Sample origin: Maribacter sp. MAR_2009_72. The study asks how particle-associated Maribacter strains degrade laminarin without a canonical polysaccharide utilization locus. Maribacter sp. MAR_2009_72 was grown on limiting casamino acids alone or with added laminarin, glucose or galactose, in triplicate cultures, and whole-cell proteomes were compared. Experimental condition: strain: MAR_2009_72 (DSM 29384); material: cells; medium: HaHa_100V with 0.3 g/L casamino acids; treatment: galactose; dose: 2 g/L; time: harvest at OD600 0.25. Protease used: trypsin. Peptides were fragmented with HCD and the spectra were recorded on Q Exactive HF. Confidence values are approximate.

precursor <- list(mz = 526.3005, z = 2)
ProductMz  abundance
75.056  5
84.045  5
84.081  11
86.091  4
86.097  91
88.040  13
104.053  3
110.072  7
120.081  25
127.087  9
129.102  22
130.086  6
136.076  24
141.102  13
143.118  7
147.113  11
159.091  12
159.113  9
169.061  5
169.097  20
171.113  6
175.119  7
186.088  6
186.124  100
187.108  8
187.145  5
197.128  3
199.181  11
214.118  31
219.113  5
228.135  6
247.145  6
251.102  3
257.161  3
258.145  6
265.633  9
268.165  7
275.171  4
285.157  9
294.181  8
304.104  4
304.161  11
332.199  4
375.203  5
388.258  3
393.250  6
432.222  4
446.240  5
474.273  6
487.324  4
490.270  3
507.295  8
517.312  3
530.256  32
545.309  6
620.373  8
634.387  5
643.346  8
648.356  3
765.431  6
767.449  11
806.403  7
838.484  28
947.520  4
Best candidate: NVAFINVFK
Est. probability: 99%
Modifications: none | Molecular formula: C51H78N12O12 | Theoretical neutral mass: 1050.5862 Da | Backbone bonds with an ion: 7 of 8 | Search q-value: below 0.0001 | Precursor neutral mass: 1050.586 Da | Stretches of unproven order: N1-V2
Assigned peaks: y1 = 147.113; y2 = 294.181; y3 = 393.250; y4 = 507.295; y5 = 620.373; y6 = 767.449; y7 = 838.484; b2 = 214.118; b3 = 285.157; b4 = 432.222; b5 = 545.309; y1-H2O = 129.102; y1-NH3 = 130.086; y4-NH3 = 490.270; a2 = 186.124; a3 = 257.161; a5 = 517.312; int. VA-CO = 143.118; int. VA = 171.113; int. AF = 219.113; int. IN = 228.135; int. VF = 247.145; int. AFI = 332.199; int. FIN = 375.203; int. AFIN = 446.240; int. FINV = 474.273; Imm-K-NH3 = 84.081; Imm-L/I = 86.097; Imm-F = 120.081